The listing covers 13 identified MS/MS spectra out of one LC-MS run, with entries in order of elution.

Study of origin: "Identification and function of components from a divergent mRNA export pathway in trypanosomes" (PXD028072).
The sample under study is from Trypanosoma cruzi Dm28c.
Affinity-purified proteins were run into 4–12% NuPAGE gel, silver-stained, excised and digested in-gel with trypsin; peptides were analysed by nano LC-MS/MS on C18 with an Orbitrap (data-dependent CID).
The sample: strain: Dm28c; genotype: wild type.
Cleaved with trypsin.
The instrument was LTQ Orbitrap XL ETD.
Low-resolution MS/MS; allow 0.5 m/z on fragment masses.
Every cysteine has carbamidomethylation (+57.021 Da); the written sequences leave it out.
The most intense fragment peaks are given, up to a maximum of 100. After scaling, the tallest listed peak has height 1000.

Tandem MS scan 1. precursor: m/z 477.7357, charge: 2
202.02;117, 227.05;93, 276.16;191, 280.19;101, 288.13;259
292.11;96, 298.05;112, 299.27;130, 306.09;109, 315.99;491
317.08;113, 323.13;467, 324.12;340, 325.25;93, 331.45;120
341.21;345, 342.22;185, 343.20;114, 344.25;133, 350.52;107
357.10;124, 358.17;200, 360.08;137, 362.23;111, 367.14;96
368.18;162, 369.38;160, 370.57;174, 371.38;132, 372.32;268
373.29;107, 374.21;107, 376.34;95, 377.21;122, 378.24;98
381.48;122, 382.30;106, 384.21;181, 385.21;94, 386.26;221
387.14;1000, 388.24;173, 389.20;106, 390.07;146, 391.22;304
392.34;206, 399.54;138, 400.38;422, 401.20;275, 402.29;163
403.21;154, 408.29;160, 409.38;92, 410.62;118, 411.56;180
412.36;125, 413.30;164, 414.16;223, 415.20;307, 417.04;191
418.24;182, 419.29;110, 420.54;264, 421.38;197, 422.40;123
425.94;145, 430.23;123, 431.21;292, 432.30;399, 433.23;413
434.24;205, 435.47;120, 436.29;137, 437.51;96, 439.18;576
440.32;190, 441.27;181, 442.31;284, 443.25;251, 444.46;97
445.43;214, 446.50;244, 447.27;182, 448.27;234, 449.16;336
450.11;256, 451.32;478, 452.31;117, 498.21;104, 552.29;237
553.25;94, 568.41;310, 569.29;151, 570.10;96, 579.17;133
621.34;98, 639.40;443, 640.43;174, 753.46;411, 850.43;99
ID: NSNSLYTR (confidence 0.99)
Modified residues: none; Protein: Putative cytochrome b-domain protein (C4B63_34g372, A0A2V2VBH8); Order taken from the database: N1-S2, T7-R8
Peak identities: 439.18: y3; 315.99: b3; 639.40: y5; 753.46: y6; 288.13: a3; 552.29: y4; 276.16: y2; 440.32: y3 iso1; 640.43: y5 iso1; 202.02: b2; 298.05: b3-H2O; 498.21: b5-H2O; 553.25: y4 iso1

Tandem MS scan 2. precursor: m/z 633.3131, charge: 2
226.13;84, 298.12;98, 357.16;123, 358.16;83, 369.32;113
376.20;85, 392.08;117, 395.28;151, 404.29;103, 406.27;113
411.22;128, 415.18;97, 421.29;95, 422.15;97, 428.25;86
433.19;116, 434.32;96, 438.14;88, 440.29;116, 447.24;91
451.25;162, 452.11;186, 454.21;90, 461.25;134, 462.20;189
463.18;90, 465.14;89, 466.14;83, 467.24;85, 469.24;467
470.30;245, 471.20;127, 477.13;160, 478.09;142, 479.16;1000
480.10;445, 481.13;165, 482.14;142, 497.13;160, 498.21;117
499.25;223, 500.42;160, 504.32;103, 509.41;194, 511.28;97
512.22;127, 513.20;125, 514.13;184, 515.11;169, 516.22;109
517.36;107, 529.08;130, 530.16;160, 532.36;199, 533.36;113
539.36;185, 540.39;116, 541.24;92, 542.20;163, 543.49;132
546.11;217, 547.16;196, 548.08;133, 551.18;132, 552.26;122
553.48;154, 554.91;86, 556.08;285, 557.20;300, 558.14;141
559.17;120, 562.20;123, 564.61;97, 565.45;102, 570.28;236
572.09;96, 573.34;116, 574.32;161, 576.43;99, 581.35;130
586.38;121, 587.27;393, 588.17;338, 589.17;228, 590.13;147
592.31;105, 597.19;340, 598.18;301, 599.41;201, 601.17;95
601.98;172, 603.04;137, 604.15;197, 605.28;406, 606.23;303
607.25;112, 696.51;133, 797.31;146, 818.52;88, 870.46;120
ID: TFM[+15.9949]SSVQPPQK (confidence 0.90)
Modified residues: oxidation on M3; Protein: Mitochondrial RNA binding complex 1 subunit (TCDM_03925, V5BHU4); Order taken from the database: T1-M3, P8-K11
Peak identities: 469.24: y4; 597.19: y5; 570.28: b5; 797.31: b7; 696.51: y6; 870.46: y8; 465.14: b4-H2O

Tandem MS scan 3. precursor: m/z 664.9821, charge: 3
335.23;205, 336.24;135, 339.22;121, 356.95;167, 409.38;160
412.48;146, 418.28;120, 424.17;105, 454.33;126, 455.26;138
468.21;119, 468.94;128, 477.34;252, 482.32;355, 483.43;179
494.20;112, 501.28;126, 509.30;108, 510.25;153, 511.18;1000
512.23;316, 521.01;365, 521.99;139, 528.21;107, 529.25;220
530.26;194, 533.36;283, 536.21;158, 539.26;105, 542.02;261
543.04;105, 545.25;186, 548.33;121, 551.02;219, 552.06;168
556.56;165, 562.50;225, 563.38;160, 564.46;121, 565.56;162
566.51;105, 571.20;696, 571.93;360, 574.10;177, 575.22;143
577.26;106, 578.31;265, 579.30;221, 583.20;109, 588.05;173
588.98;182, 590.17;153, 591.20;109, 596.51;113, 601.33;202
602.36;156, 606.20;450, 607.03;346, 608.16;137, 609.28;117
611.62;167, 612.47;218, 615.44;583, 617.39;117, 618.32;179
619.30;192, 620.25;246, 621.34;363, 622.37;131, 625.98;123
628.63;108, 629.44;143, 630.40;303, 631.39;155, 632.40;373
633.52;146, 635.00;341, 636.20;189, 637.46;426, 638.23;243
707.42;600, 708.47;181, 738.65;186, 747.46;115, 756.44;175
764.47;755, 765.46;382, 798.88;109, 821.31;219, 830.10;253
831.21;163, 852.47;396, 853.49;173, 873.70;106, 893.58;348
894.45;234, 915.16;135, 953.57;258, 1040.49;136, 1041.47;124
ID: LHEQGTSVTM[+15.9949]EGPQFSTK (confidence 0.99)
Modified residues: oxidation on M10; Order taken from the database: L1-V8, P13-Q14, T17-K18
Peak identities: 764.47: y7; 571.20: y10^2; 707.42: y6; 615.44: b11^2; 852.47: b8; 765.46: y7 iso1; 521.01: y9^2; 482.32: y4; 893.58: y8; 635.00: b12-H2O^2; 953.57: b9; 830.10: b15^2; 477.34: b9^2; 894.45: y8 iso1; 551.02: b10^2; 335.23: y3; 708.47: y6 iso1; 756.44: b14^2; 853.49: b8 iso1; 1040.49: y9; 548.33: b5-NH3; 747.46: y7-NH3 or b14-H2O^2; 873.70: b16^2

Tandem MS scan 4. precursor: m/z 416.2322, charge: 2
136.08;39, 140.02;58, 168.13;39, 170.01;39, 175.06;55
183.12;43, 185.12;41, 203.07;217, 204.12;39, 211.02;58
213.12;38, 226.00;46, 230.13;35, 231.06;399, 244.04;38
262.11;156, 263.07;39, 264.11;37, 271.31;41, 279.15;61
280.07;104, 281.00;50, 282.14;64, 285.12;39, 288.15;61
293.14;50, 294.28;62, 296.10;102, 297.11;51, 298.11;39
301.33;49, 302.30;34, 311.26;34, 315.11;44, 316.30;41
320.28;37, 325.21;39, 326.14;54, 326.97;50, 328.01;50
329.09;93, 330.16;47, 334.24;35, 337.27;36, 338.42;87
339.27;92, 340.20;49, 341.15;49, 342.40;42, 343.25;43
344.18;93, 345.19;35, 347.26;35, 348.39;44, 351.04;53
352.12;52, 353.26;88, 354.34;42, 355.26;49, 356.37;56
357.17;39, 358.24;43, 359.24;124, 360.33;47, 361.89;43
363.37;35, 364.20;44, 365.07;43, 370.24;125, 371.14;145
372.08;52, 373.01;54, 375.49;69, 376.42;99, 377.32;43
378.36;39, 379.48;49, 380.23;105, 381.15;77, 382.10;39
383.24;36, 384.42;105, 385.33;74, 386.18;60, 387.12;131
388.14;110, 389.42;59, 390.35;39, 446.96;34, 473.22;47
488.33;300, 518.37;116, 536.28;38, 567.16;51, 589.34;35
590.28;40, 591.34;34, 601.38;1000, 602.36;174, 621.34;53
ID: TELEALR (confidence 0.90) or TEIEALR (confidence 0.10)
Mass alone cannot separate the I and L versions.
Modified residues: none; Protein: Tryparedoxin (TPNI, Q8T8E0); Order taken from the database: T1-E2
Peak identities for the leading candidate: 601.38: y5; 231.06: b2; 488.33: y4; 203.07: a2; 602.36: y5 iso1; 359.24: y3; 344.18: b3; 288.15: y2; 175.06: y1; 326.14: b3-H2O; 473.22: b4; 213.12: b2-H2O

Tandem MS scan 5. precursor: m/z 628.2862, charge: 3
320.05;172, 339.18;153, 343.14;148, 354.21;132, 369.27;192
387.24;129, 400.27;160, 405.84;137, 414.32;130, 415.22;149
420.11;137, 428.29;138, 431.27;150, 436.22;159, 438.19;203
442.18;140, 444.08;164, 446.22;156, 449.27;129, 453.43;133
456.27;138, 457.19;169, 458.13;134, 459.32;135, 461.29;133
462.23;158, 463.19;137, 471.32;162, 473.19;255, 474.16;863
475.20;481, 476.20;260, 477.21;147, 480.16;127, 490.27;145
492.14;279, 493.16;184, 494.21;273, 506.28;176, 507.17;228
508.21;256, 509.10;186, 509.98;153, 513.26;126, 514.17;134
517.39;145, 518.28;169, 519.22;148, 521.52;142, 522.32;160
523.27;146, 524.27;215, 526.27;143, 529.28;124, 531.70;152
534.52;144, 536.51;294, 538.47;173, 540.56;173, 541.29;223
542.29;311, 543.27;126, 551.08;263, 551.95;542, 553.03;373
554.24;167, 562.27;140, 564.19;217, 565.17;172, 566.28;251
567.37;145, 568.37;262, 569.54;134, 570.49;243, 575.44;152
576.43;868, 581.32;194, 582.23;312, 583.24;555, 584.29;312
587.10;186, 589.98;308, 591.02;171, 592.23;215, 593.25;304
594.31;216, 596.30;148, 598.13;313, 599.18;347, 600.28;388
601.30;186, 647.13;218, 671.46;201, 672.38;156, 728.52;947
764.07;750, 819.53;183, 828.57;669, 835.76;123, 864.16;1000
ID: GVAEAYNNQDTHFFNR (confidence 0.98)
Modified residues: none; Order taken from the database: G1-V2, Y6-N7, N8-Q9, D10-T11, F14-R16
Peak identities: 864.16: y14^2; 728.52: y11^2; 576.43: y14^3; 474.16: b9^2; 764.07: y12^2; 828.57: y13^2; 583.24: y4; 582.23: b11^2; 589.98: y9^2; 436.22: y3; 428.29: b5

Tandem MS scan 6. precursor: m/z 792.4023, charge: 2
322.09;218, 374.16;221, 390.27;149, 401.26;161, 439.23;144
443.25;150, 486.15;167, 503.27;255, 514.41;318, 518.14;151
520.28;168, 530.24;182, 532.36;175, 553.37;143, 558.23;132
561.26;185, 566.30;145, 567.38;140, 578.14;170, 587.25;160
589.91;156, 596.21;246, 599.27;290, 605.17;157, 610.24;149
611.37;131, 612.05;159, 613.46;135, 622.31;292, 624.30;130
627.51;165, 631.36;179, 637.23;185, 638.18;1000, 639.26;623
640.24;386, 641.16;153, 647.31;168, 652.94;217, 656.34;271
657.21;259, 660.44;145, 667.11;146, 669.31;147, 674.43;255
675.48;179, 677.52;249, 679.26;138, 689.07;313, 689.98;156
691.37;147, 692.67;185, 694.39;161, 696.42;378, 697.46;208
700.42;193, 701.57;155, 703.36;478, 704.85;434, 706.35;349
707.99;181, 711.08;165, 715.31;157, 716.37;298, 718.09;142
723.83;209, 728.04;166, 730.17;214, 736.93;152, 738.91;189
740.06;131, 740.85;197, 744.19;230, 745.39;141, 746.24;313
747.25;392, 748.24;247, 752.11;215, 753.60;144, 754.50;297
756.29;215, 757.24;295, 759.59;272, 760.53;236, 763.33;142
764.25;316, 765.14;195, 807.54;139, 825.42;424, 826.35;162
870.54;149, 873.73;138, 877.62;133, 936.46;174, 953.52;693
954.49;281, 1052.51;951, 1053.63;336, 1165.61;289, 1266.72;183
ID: LGM[+15.9949]TLVQEPTTSYK (confidence 0.99)
Modified residues: oxidation on M3; Protein: RESC1/2 CYTH-like domain-containing protein (TCDM_07183, V5BAI0); Order taken from the database: L1-M3, T10-K14
Peak identities: 1052.51: y9; 953.52: y8; 825.42: y7; 696.42: y6; 1053.63: y9 iso1; 599.27: y5; 1165.61: y10; 954.49: y8 iso1; 697.46: y6 iso1; 1266.72: y11; 631.36: b6; 532.36: b5; 936.46: y8-NH3; 826.35: y7 iso1; 401.26: b4-H2O

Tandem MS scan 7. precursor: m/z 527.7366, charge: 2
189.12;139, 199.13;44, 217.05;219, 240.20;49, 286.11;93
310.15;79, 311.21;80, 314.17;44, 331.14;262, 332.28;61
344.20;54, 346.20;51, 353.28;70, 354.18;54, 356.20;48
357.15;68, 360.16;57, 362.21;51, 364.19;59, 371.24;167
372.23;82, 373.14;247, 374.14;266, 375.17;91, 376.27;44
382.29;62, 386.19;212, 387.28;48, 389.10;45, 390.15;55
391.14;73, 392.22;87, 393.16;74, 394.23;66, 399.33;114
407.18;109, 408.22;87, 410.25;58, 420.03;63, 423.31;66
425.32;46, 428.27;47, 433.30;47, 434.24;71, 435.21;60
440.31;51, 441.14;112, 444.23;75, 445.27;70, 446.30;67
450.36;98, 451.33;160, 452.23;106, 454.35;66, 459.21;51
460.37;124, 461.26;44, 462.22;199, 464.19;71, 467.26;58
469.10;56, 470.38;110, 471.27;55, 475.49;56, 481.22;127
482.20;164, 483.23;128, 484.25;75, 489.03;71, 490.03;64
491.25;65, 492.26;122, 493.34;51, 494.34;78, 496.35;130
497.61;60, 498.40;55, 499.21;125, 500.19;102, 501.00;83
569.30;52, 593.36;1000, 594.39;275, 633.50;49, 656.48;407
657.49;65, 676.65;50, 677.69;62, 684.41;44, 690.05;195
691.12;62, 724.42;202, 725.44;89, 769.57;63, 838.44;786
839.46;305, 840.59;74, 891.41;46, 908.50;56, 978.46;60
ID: SENMPWYK (confidence 0.99)
Modified residues: none; Protein: Elongation factor 1-alpha (Ef-1-alpha) (TCDM_04654, V5DGZ5); Order taken from the database: S1-E2
Peak identities: 593.36: y4; 838.44: y6; 839.46: y6 iso1; 594.39: y4 iso1; 331.14: b3; 217.05: b2; 724.42: y5; 462.22: b4; 189.12: a2; 496.35: y3; 725.44: y5 iso1; 310.15: y2; 444.23: b4-H2O; 434.24: a4; 908.50: b7; 891.41: b7-NH3; 314.17: b3-NH3; 199.13: b2-H2O

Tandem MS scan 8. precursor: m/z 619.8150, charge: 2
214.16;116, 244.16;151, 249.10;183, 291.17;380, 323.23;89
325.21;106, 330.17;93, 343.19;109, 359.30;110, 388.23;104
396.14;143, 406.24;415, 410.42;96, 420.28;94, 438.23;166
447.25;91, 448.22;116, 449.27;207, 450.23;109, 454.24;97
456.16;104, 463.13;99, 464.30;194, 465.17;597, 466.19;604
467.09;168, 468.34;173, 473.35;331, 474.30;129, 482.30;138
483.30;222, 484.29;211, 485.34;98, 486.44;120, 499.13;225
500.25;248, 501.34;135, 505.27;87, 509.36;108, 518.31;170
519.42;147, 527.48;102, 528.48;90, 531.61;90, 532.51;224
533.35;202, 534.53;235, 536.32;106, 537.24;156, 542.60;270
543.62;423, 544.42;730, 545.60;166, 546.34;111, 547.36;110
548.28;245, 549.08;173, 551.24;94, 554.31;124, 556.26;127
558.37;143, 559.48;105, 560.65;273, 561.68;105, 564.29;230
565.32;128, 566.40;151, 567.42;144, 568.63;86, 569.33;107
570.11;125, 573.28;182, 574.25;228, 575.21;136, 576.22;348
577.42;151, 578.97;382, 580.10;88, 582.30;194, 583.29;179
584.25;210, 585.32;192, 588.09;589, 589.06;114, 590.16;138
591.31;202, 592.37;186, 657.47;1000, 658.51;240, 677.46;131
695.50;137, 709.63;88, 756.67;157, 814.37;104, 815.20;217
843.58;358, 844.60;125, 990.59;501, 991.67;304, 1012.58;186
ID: TM[+15.9949]M[+15.9949]SVLANALR (confidence 0.99)
Modified residues: oxidation on M2 and oxidation on M3; Protein: 40S ribosomal protein S15A (TCDM_14509, V5C1F5); Order taken from the database: T1-M2, A9-R11
Peak identities: 657.47: y6; 544.42: y5; 465.17: b4-H2O; 990.59: y9; 843.58: y8; 473.35: y4; 991.67: y9 iso1; 658.51: y6 iso1; 564.29: b5-H2O; 483.30: b4; 582.30: b5; 249.10: b2; 545.60: y5 iso1; 396.14: b3; 474.30: y4 iso1; 844.60: y8 iso1; 359.30: y3

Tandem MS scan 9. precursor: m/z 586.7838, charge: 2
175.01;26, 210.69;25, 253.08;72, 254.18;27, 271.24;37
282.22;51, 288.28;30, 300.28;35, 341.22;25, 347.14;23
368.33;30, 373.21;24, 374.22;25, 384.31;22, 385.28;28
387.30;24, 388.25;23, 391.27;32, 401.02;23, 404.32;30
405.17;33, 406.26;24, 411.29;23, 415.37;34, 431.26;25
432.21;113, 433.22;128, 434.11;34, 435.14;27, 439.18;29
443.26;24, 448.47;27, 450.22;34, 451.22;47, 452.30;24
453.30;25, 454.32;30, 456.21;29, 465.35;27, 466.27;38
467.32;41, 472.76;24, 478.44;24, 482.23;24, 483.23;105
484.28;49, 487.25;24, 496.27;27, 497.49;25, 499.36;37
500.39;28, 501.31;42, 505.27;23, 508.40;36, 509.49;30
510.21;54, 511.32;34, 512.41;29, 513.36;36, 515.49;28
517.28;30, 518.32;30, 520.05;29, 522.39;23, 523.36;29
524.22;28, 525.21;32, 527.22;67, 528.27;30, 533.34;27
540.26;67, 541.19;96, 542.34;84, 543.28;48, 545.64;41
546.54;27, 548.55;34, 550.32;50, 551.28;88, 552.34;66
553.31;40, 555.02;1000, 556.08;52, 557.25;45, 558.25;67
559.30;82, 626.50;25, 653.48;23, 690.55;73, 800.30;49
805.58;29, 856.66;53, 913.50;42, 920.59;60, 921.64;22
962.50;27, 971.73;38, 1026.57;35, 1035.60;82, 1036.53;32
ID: HDDDLGM[+15.9949]LLK (confidence 0.90)
Modified residues: oxidation on M7; Order taken from the database: L5-M7
Peak identities: 483.23: b4; 1035.60: y9; 559.30: y5-H2O; 690.55: y6; 253.08: b2; 920.59: y8; 800.30: b7; 913.50: b8; 1026.57: b9; 1036.53: y9 iso1; 805.58: y7; 921.64: y8 iso1

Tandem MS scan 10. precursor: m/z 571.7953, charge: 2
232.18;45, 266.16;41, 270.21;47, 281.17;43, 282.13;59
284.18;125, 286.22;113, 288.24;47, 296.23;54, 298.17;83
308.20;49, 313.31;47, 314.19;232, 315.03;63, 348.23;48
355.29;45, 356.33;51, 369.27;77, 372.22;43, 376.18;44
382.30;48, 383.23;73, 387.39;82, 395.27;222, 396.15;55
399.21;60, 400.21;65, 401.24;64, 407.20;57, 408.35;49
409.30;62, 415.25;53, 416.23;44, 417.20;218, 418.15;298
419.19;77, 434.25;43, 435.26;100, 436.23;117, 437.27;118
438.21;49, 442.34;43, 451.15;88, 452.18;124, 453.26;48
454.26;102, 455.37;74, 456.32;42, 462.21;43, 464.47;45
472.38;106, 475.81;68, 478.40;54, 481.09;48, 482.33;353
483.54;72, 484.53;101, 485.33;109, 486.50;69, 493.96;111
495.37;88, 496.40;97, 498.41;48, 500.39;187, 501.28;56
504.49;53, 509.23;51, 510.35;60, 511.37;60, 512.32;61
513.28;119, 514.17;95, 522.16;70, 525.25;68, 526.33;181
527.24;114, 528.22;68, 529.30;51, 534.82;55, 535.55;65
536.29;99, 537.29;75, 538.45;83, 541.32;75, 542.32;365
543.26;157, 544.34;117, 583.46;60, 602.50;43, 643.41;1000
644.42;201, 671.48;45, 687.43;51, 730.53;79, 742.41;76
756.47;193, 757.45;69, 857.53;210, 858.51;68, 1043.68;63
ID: VGETITFYGR (confidence 0.99)
Modified residues: none; Protein: EF-hand domain-containing family member C2 (TCDM_07645, V5DA42); Order taken from the database: V1-G2, G9-R10
Peak identities: 643.41: y5; 542.32: y4; 482.33: b5-H2O; 395.27: y3; 857.53: y7; 644.42: y5 iso1; 756.47: y6; 500.39: b5; 543.26: y4 iso1; 286.22: b3; 493.96: y8^2; 472.38: a5; 387.39: b4; 730.53: b7-H2O; 369.27: b4-H2O; 757.45: y6 iso1; 858.51: y7 iso1; 583.46: b6-H2O; 501.28: b5 iso1; 396.15: y3 iso1; 232.18: y2

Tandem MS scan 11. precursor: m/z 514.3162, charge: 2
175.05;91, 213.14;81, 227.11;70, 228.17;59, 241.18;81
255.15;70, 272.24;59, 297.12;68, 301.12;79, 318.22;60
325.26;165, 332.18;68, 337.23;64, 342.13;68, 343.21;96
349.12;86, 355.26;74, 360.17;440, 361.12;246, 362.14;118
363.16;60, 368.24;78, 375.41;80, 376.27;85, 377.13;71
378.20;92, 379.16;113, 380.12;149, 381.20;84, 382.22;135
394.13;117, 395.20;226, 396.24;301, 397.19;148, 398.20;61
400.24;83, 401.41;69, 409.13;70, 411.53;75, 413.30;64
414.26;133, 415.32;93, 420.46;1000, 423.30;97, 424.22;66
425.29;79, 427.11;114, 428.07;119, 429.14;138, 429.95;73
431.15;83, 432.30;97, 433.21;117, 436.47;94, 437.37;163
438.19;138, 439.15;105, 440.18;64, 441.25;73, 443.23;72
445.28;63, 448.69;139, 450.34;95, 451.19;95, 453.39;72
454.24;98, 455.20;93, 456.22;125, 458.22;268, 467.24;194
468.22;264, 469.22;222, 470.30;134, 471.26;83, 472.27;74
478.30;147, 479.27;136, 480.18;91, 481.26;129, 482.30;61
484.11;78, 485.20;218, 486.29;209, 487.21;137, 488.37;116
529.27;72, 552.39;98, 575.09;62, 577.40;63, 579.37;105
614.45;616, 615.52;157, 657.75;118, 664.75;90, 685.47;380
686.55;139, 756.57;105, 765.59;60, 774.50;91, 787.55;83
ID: LGTAAVGGLLR (confidence 0.95)
Modified residues: none; Protein: Thiolase protein-like protein (TCDM_04889, V5BK66); Order taken from the database: L1-T3, V6-G7, G8-L10
Peak identities: 420.46: y9-H2O^2; 614.45: y6; 685.47: y7; 396.24: b5-H2O; 458.22: y4; 325.26: b4-H2O; 615.52: y6 iso1; 686.55: y7 iso1; 414.26: b5; 756.57: y8; 552.39: b7-H2O; 343.21: b4; 175.05: y1; 441.25: y4-NH3; 272.24: b3

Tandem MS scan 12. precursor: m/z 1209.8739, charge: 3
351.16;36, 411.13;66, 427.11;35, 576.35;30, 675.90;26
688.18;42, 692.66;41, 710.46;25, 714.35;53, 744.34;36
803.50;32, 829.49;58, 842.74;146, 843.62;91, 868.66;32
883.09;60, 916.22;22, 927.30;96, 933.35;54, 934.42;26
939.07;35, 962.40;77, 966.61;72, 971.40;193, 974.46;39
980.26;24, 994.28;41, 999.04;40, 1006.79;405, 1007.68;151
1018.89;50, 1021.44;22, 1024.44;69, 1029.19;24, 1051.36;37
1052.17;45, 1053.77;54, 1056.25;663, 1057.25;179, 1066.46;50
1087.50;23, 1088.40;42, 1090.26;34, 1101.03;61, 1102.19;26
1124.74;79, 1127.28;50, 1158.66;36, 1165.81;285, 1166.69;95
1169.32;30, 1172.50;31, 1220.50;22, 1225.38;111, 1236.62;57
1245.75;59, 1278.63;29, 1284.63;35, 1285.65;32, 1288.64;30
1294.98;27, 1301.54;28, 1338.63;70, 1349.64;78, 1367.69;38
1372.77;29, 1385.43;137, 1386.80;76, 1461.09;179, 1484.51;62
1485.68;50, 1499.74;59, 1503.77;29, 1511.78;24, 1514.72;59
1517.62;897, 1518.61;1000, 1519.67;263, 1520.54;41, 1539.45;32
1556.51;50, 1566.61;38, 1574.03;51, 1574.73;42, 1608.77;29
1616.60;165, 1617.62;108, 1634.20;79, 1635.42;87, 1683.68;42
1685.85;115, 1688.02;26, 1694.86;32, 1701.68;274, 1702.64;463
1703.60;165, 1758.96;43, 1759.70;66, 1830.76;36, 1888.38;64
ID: LGLSLDDEDNGNEEAEPAAAVPAEPVAGTSSMEQVD (confidence 0.90)
Modified residues: none; Order taken from the database: L1-D7, E8-E16, P17-A18, P22-A23, P25-V26, A27-S30, S31-E33, Q34-D36
Peak identities: 1518.61: y15 iso1; 1517.62: y15; 1056.25: b21^2; 1006.79: b20^2; 1701.68: b16; 971.40: b19^2; 1461.09: b30^2; 1616.60: y16; 1225.38: b12-H2O; 1617.62: y16 iso1; 1634.20: b33^2; 1349.64: y13; 1024.44: y10; 714.35: b7; 1758.96: y18; 1683.68: b16-H2O; 1220.50: y12

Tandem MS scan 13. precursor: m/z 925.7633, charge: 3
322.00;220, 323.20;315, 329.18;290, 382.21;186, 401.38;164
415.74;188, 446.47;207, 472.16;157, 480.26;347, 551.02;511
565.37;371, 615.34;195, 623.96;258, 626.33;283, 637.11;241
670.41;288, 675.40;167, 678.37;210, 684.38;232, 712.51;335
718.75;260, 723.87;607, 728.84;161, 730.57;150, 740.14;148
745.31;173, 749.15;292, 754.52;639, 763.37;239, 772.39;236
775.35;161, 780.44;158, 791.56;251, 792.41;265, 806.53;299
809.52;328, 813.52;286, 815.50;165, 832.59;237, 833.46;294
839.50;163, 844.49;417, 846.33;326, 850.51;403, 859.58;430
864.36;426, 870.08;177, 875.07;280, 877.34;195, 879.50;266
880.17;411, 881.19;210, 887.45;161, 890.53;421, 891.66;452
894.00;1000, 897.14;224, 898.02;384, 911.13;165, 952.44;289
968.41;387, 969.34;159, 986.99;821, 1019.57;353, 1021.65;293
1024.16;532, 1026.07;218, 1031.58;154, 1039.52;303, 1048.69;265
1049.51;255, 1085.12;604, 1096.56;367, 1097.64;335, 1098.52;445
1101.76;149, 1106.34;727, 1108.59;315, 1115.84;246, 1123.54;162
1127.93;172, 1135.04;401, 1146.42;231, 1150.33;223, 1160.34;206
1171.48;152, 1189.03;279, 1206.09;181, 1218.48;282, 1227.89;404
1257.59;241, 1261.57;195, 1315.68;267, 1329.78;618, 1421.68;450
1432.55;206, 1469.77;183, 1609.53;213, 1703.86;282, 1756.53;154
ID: ETSDLYDGSSLTADMAVQNVIGDAFR (confidence 0.90)
Modified residues: none; Protein: Putative 2-aminoethylphosphonate:pyruvateaminotransferase-likeprotein,putative (TCDM_03984, V5DIW5); Order taken from the database: E1-L5, Y6-S9, S10-A13, D14-V17, N19-V20, G22-A24, F25-R26
Peak identities: 1106.34: b21^2; 891.66: y8; 1227.89: b24^2; 968.41: b9; 565.37: y5; 1019.57: y9; 718.75: y13^2; 1115.84: y21^2; 322.00: y2; 678.37: y6; 446.47: y8^2; 870.08: b17-H2O^2; 969.34: b9 iso1